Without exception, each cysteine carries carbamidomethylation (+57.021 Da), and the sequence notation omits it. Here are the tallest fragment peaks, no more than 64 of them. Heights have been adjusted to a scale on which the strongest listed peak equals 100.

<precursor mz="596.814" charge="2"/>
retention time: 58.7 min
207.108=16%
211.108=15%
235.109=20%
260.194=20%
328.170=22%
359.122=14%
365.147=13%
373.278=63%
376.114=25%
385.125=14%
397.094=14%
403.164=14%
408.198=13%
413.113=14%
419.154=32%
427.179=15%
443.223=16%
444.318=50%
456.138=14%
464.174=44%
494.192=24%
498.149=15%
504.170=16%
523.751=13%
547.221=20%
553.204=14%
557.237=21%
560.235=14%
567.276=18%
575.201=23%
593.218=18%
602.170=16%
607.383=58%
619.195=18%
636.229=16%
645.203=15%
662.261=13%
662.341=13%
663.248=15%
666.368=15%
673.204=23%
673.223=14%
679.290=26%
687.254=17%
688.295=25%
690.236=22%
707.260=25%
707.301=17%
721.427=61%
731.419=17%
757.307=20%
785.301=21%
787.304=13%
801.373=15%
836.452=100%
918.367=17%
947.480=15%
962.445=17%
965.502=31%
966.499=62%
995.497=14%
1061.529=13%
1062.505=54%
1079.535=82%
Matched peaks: y2 at 260.19 | y3 at 373.28 | y4 at 444.32 | y5 at 607.38 | y6 at 721.43 | y7 at 836.45 | y8 at 965.50 | y9 at 1079.54 | y8-H2O at 947.48 | y9-H2O at 1061.53 | y9-NH3 at 1062.51 | b2-NH3 at 211.11 | internal NED at 359.12
Potential peptides: {"LNEDNYALLK": "99%"}
Modified residues: none | Chemical formula: C53H85N13O18 | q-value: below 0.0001 | Protein match: V-type proton ATPase subunit H (vma13, O14265)

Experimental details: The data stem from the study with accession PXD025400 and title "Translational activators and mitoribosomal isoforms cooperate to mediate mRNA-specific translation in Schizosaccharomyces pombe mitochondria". Sample from Schizosaccharomyces pombe 927. Experimental condition: material: mitochondria; extract: anti-cMyc immunoprecipitate. The digest was prepared with trypsin. The mass spectrometer was timsTOF Pro.